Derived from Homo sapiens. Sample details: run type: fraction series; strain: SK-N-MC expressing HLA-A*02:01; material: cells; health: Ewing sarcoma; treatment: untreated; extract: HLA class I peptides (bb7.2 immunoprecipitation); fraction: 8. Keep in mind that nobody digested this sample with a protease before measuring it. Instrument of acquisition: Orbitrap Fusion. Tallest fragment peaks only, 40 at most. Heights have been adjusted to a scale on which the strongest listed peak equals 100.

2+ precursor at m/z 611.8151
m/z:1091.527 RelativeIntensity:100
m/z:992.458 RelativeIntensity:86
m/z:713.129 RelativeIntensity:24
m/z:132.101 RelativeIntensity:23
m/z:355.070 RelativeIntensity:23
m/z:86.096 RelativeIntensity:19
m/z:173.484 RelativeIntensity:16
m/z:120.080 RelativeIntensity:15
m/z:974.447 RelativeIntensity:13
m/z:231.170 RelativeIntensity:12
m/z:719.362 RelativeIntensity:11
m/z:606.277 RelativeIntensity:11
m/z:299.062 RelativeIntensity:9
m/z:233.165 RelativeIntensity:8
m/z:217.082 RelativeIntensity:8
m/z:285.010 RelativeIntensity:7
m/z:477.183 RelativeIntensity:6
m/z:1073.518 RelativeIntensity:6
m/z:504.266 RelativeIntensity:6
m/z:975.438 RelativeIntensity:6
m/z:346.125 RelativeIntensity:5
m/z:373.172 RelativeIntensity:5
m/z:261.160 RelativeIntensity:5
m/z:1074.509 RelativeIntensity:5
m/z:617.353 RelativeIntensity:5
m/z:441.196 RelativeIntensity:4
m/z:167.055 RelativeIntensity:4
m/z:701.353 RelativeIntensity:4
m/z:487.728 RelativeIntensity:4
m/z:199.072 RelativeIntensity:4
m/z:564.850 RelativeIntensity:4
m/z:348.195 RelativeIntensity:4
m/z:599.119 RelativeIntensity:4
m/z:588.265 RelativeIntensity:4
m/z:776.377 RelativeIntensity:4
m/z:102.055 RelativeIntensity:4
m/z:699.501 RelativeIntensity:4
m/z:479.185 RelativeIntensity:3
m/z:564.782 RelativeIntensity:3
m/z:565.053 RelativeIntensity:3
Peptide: FLSEELGSEVL
Confidence: high
PTMs: none
Chemical formula: C55H87N11O20
Monoisotopic mass: 1221.6129 Da
Error: +2.3 ppm
Backbone bonds with an ion: 7 of 10
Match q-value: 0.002
Taxon: Homo sapiens
Order not fixed by the main ion series: F1-L2, S8-E9
Peak identities: 132.101: y1, 231.170: y2, 504.266: y5, 617.353: y6, 261.160: b2, 348.195: b3, 606.277: b5, 719.362: b6, 776.377: b7, 992.458: b9, 1091.527: b10, 588.265: b5-H2O, 701.353: b6-H2O, 974.447: b9-H2O, 1073.518: b10-H2O, 233.165: a2, 199.072: int SE-H2O, 217.082: int SE, 346.125: int SEE, 373.172: int GSEV, 86.096: imm(L/I), 102.055: imm(E), 120.080: imm(F)